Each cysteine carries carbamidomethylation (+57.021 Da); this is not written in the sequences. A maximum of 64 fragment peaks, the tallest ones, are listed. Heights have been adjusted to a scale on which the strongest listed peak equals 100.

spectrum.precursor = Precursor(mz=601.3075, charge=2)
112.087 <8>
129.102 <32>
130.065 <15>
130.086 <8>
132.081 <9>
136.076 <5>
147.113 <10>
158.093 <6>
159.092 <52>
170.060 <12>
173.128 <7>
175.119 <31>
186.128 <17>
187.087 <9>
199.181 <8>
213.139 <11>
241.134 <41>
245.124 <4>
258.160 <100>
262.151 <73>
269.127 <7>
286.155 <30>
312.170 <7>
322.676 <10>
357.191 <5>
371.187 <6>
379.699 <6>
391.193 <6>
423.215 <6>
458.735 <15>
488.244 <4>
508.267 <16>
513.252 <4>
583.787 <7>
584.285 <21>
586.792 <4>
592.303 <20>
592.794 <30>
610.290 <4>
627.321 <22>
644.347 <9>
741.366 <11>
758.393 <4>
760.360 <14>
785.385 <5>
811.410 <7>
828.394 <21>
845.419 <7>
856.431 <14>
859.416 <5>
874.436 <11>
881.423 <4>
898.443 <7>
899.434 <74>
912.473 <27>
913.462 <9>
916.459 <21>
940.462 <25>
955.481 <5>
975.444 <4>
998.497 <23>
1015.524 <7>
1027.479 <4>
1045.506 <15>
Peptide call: WVASNPRESR
Probability: 99%
Mods: none; Monoisotopic mass: 1200.6000 Da; Precursor error: +0.4 ppm; Share of listed intensity explained: 67%; Observed mass: 1200.600 Da; Stretches of unproven order: P6-R7
Fragment ions:
112.087 <8> immonium R-NH3
129.102 <32> ?
130.065 <15> ?
130.086 <8> ?
132.081 <9> ?
136.076 <5> ?
147.113 <10> ?
158.093 <6> y1-NH3
159.092 <52> immonium W
170.060 <12> ?
173.128 <7> ?
175.119 <31> y1
186.128 <17> ?
187.087 <9> ?
199.181 <8> ?
213.139 <11> ?
241.134 <41> ?
245.124 <4> y2-NH3
258.160 <100> a2
262.151 <73> y2
269.127 <7> ?
286.155 <30> b2
312.170 <7> ?
322.676 <10> y5 2+
357.191 <5> b3
371.187 <6> y6-NH3 2+
379.699 <6> y6 2+
391.193 <6> y3
423.215 <6> y7 2+
458.735 <15> y8 2+
488.244 <4> ?
508.267 <16> y9 2+
513.252 <4> ?
583.787 <7> ?
584.285 <21> ?
586.792 <4> ?
592.303 <20> p-H2O 2+
592.794 <30> p-NH3 2+
610.290 <4> ?
627.321 <22> y5-NH3
644.347 <9> y5
741.366 <11> y6-NH3
758.393 <4> y6
760.360 <14> ?
785.385 <5> ?
811.410 <7> ?
828.394 <21> y7-NH3
845.419 <7> y7
856.431 <14> ?
859.416 <5> ?
874.436 <11> ?
881.423 <4> ?
898.443 <7> y8-H2O
899.434 <74> y8-NH3
912.473 <27> a8
913.462 <9> ?
916.459 <21> y8
940.462 <25> b8
955.481 <5> ?
975.444 <4> ?
998.497 <23> y9-NH3
1015.524 <7> y9
1027.479 <4> ?
1045.506 <15> ?

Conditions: Sample conditions: run type: standard. Which fragmentation method? HCD. Material: synthetic peptides.